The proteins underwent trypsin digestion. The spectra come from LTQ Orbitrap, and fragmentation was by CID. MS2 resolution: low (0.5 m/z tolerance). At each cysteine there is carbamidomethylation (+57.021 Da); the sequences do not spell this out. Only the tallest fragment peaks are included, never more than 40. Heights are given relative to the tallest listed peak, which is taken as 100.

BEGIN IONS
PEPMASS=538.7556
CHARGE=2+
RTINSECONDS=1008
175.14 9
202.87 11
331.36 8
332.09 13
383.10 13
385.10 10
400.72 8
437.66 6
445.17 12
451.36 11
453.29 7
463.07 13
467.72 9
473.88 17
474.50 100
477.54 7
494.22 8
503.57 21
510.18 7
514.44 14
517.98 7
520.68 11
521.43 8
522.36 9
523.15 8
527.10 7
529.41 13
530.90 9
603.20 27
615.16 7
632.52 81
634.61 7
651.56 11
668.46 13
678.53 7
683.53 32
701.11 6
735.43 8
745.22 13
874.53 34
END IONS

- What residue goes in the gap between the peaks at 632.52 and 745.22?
  The gap amounts to 112.70; the matching residue is leucine or isoleucine (L/I) at residue mass 113.08.

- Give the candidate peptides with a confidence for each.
  AMEISAPDSR, 0.99

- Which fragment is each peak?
  175.14 (y1 or a2) | 202.87 (b2) | 332.09 (b3) | 437.66 (y8^2) | 445.17 (b4) | 474.50 (y4) | 494.22 (y9-18^2) | 503.57 (y9^2) | 527.10 (y5-18) | 603.20 (b6) | 615.16 (y6-17) | 632.52 (y6) | 745.22 (y7) | 874.53 (y8)